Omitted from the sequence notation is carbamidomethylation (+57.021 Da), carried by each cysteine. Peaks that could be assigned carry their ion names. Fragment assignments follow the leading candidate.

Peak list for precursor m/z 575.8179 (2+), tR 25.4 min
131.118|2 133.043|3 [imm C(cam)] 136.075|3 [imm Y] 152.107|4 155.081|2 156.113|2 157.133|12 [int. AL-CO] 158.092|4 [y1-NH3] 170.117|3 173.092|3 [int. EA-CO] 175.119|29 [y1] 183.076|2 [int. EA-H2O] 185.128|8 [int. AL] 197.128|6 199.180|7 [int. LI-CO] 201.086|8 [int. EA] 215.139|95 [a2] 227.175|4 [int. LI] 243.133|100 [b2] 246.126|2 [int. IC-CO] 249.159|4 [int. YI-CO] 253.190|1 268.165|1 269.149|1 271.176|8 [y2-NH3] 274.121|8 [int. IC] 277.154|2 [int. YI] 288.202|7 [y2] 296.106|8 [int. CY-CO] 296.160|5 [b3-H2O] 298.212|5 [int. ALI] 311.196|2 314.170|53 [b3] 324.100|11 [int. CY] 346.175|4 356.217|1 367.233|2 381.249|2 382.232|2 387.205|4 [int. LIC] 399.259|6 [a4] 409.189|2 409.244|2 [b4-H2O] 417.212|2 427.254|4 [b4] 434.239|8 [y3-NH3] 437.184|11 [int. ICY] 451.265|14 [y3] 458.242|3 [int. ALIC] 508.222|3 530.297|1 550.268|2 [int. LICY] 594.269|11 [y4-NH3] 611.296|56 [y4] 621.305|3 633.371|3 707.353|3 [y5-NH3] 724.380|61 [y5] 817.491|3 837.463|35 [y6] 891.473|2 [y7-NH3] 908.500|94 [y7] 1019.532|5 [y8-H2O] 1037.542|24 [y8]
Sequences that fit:
1. LEALICYIR, probability 99%
Modifications: only the fixed ones
Chemical formula: C52H87N13O14S
Calculated monoisotopic mass: 1149.6216 Da
Mass error: -0.3 ppm
Explained intensity: 93%
Cleavages seen: 8 of 8
Measured neutral mass: 1149.621 Da

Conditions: The study's record names Candidatus Kuenenia stuttgartensis and Candidatus Brocadia sapporoensis. The sample: material: enrichment culture biomass. Protease for the digest: trypsin. Spectra from Q Exactive, fragmentation method HCD.